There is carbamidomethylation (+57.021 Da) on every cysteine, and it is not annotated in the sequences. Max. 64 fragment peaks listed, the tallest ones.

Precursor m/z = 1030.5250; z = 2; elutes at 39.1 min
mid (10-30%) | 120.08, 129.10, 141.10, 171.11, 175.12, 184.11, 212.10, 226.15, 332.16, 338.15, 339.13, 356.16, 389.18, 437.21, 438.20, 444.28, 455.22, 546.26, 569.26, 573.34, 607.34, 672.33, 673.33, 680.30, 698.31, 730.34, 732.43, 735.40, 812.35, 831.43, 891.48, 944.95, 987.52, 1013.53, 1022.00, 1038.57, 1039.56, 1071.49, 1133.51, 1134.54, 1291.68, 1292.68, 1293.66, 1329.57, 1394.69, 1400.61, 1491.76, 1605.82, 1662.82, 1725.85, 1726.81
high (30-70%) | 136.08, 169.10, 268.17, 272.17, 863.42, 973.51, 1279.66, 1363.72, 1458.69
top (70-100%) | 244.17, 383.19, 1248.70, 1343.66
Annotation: 244.17 (y2), 444.28 (y4), 607.34 (y5), 735.40 (y6), 891.48 (y7), 1038.57 (y8), 1248.70 (y10), 1363.72 (y11), 1605.82 (y13), 973.51 (y17^2), 212.10 (b2), 356.16 (b4), 455.22 (b5), 569.26 (b6), 812.35 (b8), 129.10 (y1-H2O), 226.15 (y2-H2O), 338.15 (b4-H2O), 339.13 (b4-NH3), 437.21 (b5-H2O), 438.20 (b5-NH3), 680.30 (b7-NH3), 184.11 (a2), 1022.00 (precursor-NH3^2), 120.08 (imm F), 136.08 (imm Y)
Interpretation: NPGSVNQDPIFK[+27.9949]QYSLPK
Confidence: 90%
Elemental formula: C93H142N24O29
Theoretical neutral mass: 2059.0375 Da
Error: -1.0 ppm
Neutral mass: 2059.035 Da

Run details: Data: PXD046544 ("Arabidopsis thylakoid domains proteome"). Derived from Arabidopsis thaliana. Sample conditions: strain: Col-0; genotype: wild type; material: thylakoid stroma lamellae fraction. Digestion of the proteins employed trypsin. Measured on Q Exactive (HCD).